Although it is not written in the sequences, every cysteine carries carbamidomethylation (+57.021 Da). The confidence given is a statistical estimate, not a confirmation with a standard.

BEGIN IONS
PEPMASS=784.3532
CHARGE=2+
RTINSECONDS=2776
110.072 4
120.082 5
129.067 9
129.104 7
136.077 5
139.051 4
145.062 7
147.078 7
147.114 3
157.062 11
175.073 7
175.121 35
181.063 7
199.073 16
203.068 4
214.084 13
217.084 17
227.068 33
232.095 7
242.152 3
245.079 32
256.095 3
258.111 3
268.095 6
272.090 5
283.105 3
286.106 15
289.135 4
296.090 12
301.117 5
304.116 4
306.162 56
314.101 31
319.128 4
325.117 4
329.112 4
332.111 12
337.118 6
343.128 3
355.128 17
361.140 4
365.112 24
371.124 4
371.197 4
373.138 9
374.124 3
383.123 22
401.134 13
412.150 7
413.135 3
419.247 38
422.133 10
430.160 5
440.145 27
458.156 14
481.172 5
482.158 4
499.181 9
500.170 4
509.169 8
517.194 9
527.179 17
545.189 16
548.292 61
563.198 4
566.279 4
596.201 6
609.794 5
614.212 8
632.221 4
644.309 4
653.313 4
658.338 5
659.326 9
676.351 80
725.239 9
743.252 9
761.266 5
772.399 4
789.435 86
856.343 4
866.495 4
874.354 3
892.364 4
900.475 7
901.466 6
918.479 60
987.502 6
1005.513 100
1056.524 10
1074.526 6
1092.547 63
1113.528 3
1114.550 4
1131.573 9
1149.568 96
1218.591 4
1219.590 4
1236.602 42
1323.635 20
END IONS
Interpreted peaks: 175.121 = y1 | 306.162 = y2 | 419.247 = y3 | 548.292 = y4 | 676.351 = y5 | 789.435 = y6 | 918.479 = y7 | 1005.513 = y8 | 1092.547 = y9 | 1149.568 = y10 | 1236.602 = y11 | 1323.635 = y12 | 245.079 = b2 | 332.111 = b3 | 563.198 = b6 | 892.364 = b9 | 289.135 = y2-17 | 658.338 = y5-18 | 659.326 = y5-17 | 900.475 = y7-18 | 987.502 = y8-18 | 1074.526 = y9-18 | 566.279 = y10-18^2 | 1218.591 = y11-18 | 609.794 = y11-18^2 | 653.313 = y12-18^2 | 227.068 = b2-18 | 314.101 = b3-18 | 401.134 = b4-18 | 458.156 = b5-18 | 545.189 = b6-18 | 632.221 = b7-18 | 761.266 = b8-18 | 874.354 = b9-18 | 217.084 = a2 | 304.116 = a3 | 145.062 = int. SG | 147.078 = int. SS-28 | 157.062 = int. SS-18 | 175.073 = int. SS | 203.068 = int. DS | 214.084 = int. SSG-18 | 232.095 = int. SSG | 242.152 = int. LQ | 258.111 = int. QE | 319.128 = int. SSGS | 361.140 = int. GSSE | 371.197 = int. ELQ | 1219.590 = y11-18 M+1
Peptide: EDSSGSSELQEIMR
How sure: confident, 99%
Mods: none
Formula: C61H102N18O28S
Monoisotopic mass: 1566.6832 Da
Precursor mass error: +5.5 ppm
Bonds covered: 12 of 13
Taxon: Homo sapiens

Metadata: Sample source (organism): Homo sapiens. How were the ions fragmented? By HCD.